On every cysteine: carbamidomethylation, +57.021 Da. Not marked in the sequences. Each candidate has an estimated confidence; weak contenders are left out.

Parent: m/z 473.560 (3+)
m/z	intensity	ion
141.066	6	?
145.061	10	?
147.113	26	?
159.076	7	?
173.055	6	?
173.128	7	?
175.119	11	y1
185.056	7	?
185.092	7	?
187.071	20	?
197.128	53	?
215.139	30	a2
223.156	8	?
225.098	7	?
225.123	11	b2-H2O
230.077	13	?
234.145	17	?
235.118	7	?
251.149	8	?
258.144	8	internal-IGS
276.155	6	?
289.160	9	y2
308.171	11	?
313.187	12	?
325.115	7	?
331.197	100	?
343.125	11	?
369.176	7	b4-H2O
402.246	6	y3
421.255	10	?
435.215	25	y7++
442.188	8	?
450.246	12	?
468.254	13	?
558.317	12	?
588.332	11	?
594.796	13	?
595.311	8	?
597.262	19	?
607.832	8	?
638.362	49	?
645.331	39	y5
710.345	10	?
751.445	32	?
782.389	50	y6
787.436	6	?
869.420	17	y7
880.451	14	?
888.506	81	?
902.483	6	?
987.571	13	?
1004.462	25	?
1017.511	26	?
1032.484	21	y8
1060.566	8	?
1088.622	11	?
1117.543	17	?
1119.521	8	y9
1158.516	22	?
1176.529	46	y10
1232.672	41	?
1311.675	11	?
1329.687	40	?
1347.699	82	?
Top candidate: EIGSYSHNELNR [firm, 99%]
Bonds covered: 9 of 11
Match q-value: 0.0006
Protein match: Rho-GAP domain-containing protein (srgp-1, Q19370)
Neutral mass: 1417.658 Da

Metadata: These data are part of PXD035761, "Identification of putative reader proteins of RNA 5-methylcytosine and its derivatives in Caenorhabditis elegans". Sampled organism(s): Caenorhabditis elegans. Recorded for this sample: material: whole worm lysate, RNA bait pulldown; time: gravid adult; medium: NGM plates with E. coli HB101. The sample was digested using trypsin. Acquired on Q Exactive. Multiply charged fragments may be listed at their singly charged m/z, since the data were charge-deconvoluted.